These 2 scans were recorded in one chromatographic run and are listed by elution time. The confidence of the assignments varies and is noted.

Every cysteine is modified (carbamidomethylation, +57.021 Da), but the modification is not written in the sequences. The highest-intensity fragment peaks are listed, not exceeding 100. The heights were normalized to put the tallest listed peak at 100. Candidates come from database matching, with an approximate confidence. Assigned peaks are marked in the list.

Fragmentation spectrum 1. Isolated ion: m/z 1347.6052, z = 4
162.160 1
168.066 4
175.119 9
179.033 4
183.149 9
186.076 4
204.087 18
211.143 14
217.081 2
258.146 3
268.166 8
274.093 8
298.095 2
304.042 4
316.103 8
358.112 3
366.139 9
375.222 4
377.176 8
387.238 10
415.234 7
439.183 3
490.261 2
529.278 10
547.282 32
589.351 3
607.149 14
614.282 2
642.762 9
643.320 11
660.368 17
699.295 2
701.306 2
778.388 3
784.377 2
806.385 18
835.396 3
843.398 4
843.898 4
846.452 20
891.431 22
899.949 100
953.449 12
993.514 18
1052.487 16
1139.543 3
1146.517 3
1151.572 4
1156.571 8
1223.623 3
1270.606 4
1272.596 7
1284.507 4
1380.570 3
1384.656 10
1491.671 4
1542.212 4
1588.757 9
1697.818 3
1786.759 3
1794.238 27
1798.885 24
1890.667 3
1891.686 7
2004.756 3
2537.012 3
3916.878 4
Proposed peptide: unidentified
Observed mass: 5386.392 Da

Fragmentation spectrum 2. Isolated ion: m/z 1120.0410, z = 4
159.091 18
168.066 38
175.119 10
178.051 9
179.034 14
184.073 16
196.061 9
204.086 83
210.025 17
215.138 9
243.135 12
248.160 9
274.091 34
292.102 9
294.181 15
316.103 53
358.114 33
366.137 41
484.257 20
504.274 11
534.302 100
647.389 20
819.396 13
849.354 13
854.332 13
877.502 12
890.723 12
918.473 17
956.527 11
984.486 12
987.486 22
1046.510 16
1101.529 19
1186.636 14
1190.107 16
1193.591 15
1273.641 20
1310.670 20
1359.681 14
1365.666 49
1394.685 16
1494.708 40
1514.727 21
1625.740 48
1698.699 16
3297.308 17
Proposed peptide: no peptide assigned
Observed mass: 4476.135 Da

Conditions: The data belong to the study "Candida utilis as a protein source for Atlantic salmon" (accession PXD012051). The sample under study is from Salmo salar. Proteolytic enzyme: trypsin. Spectra were acquired on Q Exactive.